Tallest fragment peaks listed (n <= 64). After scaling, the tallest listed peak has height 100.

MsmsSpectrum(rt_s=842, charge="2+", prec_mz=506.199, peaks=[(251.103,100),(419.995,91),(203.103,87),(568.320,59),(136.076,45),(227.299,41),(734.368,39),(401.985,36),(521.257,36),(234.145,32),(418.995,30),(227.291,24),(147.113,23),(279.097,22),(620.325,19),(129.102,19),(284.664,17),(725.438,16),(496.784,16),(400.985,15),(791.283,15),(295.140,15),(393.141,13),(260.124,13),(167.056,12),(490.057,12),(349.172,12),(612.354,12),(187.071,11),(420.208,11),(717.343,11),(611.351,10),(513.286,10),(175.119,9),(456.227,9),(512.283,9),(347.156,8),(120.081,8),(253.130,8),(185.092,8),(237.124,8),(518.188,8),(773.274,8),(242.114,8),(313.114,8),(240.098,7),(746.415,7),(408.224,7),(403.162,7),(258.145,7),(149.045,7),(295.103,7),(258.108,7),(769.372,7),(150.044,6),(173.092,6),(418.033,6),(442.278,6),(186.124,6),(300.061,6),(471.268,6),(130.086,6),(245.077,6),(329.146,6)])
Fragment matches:
m/z 203.103: y2 +PS
m/z 260.124: y3 +G
m/z 347.156: y4 +S
m/z 258.108: b2 +QE
m/z 185.092: y2-H2O
m/z 242.114: y3-H2O
m/z 329.146: y4-H2O
m/z 240.098: b2-H2O
m/z 403.162: b3-H2O
m/z 518.188: b4-H2O
m/z 791.283: b7-H2O
m/z 136.076: imm Y
Best hit: QEYDESGPS
Assignment confidence: 0.98
Modified residues: none
Chemical formula: C41H58N10O20
Calculated monoisotopic mass: 1010.3829 Da
Matched intensity: 19%
Backbone bonds with an ion: 4 of 8
Measured neutral mass: 1010.383 Da
Termini: one end was not made by the enzyme

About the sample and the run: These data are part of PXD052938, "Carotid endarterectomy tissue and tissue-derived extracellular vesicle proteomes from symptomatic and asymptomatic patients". The sample was obtained from Homo sapiens. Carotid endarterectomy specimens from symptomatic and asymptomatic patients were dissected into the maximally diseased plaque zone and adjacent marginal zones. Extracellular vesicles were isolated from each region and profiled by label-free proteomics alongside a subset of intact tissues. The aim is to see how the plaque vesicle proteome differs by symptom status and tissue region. Peptides were generated by digestion with trypsin. Spectra from Orbitrap Exploris 480, fragmentation method HCD.